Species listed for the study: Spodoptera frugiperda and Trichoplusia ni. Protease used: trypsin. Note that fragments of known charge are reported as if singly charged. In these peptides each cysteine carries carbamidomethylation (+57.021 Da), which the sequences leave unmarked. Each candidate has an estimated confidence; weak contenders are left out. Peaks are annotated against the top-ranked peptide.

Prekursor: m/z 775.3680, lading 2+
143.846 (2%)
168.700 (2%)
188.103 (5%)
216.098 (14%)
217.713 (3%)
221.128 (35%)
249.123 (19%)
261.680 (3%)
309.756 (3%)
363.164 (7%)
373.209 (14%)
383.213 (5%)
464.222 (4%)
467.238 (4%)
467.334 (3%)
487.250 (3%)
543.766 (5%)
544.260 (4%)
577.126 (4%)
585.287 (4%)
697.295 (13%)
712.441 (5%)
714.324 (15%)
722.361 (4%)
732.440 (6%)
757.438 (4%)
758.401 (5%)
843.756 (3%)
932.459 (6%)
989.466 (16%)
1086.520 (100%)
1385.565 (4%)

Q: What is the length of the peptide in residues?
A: A total of 14 residues.

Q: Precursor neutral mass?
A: Taking the proton mass 1.00728 off the m/z and then multiplying by 2 gives 1548.721 Da.

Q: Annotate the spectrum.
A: [(1086.520, "y10"), (221.128, "a2"), (249.123, "b2"), (989.466, "y9"), (216.098, "int. NT"), (373.209, "y3"), (363.164, "b3"), (932.459, "y8"), (543.766, "y10++"), (188.103, "int. NT-CO"), (585.287, "y11-H2O++"), (464.222, "b4"), (487.250, "y4")]

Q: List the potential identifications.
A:
  TFNTPGPNAYNPEK [high]